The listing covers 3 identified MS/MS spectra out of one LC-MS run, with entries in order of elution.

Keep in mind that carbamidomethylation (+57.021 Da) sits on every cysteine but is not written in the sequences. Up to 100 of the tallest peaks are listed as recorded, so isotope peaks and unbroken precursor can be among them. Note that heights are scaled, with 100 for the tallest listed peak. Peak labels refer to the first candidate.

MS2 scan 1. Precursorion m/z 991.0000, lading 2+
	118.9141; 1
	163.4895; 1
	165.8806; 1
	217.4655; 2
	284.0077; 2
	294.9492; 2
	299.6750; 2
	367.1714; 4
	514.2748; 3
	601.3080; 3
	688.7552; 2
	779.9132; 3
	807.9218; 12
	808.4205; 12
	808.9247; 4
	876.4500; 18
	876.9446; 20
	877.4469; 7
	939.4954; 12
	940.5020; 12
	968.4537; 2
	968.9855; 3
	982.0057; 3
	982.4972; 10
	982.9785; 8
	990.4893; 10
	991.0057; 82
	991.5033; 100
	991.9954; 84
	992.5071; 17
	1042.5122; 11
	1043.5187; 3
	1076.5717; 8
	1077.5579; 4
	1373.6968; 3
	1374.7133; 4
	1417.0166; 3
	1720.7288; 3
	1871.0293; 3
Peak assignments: 514.2748 = y4; 601.3080 = y5 +S; 939.4954 = y8 +PIQ; 1076.5717 = y9 +H; 807.9218 = y15²⁺; 876.4500 = y16²⁺ +H; 367.1714 = b3 +TQH; 1042.5122 = b10; 982.0057 = p-H2O²⁺; 982.4972 = p-NH3²⁺; 991.0057 = p²⁺; 808.4205 = y15²⁺ 13C; 808.9247 = y15²⁺ 13C2; 876.9446 = y16²⁺ 13C; 877.4469 = y16²⁺ 13C2; 940.5020 = y8 13C; 991.5033 = p²⁺ 13C; 1043.5187 = b10 13C
Best match: TQHGPSPTVHPIQSPQNR (confidence 0.90)
Precursor error: -3.6 ppm | Cleavages seen: 6 of 17 | From protein: Cytosolic arginine sensor for mTORC1 subunit 1 (CASTOR1, Q8WTX7) | Residues: 166-183 | Organism: Homo sapiens

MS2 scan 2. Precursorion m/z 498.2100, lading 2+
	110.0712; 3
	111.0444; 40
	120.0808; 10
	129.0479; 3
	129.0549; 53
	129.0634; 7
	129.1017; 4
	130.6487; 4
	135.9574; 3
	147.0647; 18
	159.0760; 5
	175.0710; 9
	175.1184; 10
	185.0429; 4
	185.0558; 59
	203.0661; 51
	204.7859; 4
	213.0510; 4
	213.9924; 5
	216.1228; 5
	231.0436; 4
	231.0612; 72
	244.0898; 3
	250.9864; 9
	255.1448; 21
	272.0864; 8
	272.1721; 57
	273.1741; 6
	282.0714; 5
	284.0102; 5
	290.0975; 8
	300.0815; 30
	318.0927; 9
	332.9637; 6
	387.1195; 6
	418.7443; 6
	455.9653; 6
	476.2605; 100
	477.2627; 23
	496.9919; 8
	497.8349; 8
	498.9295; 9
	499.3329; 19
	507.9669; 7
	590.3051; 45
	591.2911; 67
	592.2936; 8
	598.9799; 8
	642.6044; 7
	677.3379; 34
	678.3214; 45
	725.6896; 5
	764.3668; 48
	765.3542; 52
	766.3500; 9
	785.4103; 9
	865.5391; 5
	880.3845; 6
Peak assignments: 175.1184 = y1 +R; 272.1721 = y2 +P; 476.2605 = y4 +GF; 591.2911 = y5 +N(+0.98); 678.3214 = y6 +S; 765.3542 = y7 +S; 880.3845 = y8 +D; 231.0612 = b2 +DD; 318.0927 = b3 +S; 255.1448 = y2-NH3; 213.0510 = b2-H2O; 300.0815 = b3-H2O; 387.1195 = b4-H2O; 203.0661 = a2; 290.0975 = a3; 175.0710 = int. SS; 120.0808 = immonium F; 273.1741 = y2 13C; 477.2627 = y4 13C; 592.2936 = y5 13C
Best match: DDSSN(+0.98)GFPR (confidence 0.99)
Precursor error: +6.3 ppm | Cleavages seen: 7 of 8 | From protein: Cytosolic arginine sensor for mTORC1 subunit 1 (CASTOR1, Q8WTX7) | Residues: 157-165 | Organism: Homo sapiens

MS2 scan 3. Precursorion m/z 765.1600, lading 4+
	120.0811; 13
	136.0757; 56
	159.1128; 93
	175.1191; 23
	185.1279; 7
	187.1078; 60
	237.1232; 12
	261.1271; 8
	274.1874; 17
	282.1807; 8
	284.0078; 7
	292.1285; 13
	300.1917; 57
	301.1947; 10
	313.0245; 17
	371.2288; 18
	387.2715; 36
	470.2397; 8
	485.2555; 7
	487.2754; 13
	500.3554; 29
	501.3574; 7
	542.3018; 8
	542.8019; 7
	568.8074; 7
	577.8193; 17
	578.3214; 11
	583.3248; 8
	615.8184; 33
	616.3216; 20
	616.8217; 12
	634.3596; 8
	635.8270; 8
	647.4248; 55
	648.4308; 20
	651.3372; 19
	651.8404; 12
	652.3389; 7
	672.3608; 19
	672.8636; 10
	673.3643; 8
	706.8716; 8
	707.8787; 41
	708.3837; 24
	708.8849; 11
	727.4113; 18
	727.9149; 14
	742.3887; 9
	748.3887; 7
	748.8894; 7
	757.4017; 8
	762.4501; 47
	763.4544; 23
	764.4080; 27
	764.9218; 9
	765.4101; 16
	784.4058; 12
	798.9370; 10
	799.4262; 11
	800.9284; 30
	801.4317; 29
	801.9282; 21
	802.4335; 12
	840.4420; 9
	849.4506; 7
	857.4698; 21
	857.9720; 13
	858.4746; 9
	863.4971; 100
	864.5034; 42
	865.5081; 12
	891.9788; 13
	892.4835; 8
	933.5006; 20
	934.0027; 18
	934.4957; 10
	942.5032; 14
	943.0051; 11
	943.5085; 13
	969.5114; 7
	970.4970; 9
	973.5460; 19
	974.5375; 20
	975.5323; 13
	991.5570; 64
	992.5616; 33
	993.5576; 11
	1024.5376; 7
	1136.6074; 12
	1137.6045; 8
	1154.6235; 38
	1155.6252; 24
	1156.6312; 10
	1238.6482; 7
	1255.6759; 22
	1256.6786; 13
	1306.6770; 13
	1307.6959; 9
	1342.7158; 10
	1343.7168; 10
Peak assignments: 175.1191 = y1 +R; 274.1874 = y2 +V; 387.2715 = y3 +L; 500.3554 = y4 +I; 647.4248 = y5 +F; 762.4501 = y6 +D; 863.4971 = y7 +T; 991.5570 = y8 +Q; 1154.6235 = y9 +Y; 577.8193 = y9²⁺; 1255.6759 = y10 +T; 187.1078 = b2 +SV; 300.1917 = b3 +I; 371.2288 = b4 +A; 973.5460 = y8-H2O; 974.5375 = y8-NH3; 487.2754 = y8-H2O²⁺; 1136.6074 = y9-H2O; 568.8074 = y9-H2O²⁺; 1238.6482 = y10-NH3; 282.1807 = b3-H2O; 159.1128 = a2; 185.1279 = int. IA; 261.1271 = int. M(+15.99)L; 292.1285 = int. YQ; 120.0811 = immonium F; 136.0757 = immonium Y; 301.1947 = b3 13C; 501.3574 = y4 13C; 578.3214 = y9²⁺ 13C; 648.4308 = y5 13C; 763.4544 = y6 13C; 864.5034 = y7 13C; 865.5081 = y7 13C2; 975.5323 = y8-NH3 13C; 992.5616 = y8 13C; 993.5576 = y8 13C2; 1137.6045 = y9-H2O 13C; 1155.6252 = y9 13C; 1156.6312 = y9 13C2; 1256.6786 = y10 13C
Best match: SVIAPLADQNISVFM(+15.99)LSTYQTDFILVR (confidence 0.90)
Precursor error: +7.1 ppm | Cleavages seen: 13 of 26 | From protein: Cytosolic arginine sensor for mTORC1 subunit 2 (CASTOR2, A6NHX0) | Residues: 102-128 | Organism: Homo sapiens

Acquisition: The sample analysed here came from Homo sapiens. The proteins underwent trypsin digestion. Spectra were acquired by HCD fragmentation.